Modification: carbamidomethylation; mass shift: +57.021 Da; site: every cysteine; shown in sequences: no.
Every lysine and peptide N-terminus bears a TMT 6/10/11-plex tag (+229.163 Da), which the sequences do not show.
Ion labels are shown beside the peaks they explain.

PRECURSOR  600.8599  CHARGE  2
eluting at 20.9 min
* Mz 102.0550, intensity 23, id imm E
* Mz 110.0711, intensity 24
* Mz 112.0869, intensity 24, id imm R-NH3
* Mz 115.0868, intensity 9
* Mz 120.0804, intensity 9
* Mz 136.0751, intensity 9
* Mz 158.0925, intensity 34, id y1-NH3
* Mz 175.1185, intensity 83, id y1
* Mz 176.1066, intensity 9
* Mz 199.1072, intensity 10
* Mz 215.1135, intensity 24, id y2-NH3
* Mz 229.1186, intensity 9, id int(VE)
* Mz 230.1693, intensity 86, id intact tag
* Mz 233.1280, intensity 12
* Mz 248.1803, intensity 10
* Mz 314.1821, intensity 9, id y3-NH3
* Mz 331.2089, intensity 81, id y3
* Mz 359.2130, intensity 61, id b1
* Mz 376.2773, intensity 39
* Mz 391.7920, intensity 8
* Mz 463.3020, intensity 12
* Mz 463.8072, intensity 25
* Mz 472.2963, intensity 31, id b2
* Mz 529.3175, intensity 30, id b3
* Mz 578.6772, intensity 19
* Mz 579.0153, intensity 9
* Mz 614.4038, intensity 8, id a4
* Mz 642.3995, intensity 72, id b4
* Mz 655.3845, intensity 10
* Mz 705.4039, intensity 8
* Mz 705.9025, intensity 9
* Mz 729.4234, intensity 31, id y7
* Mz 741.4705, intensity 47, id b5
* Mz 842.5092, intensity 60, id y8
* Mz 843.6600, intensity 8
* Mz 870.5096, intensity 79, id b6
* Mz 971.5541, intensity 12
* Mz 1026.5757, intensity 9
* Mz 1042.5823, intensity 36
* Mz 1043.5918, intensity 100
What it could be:
* ELGLVEVGR - 99%
Molecular formula: C50[13C]4H94N13[15N]O16
Intensity explained: 67%
Bonds covered: 7 of 8
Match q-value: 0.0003
Source protein: Acetolactate synthase small subunit (ilvH, A0A222EVH3)
Position in protein: 150-158
Organism: Qipengyuania flava
Neutral mass: 1199.705 Da

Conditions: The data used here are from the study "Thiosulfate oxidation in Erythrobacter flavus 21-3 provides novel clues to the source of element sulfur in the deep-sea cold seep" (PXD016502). The sample was obtained from Qipengyuania flava. Sample details: strain: 21-3; genome: CP032228; material: cells; genotype: wild type; medium: 2216E marine broth in artificial seawater. Protease: trypsin. The peptide ions were fragmented by HCD; the mass spectrometer was Q Exactive Plus.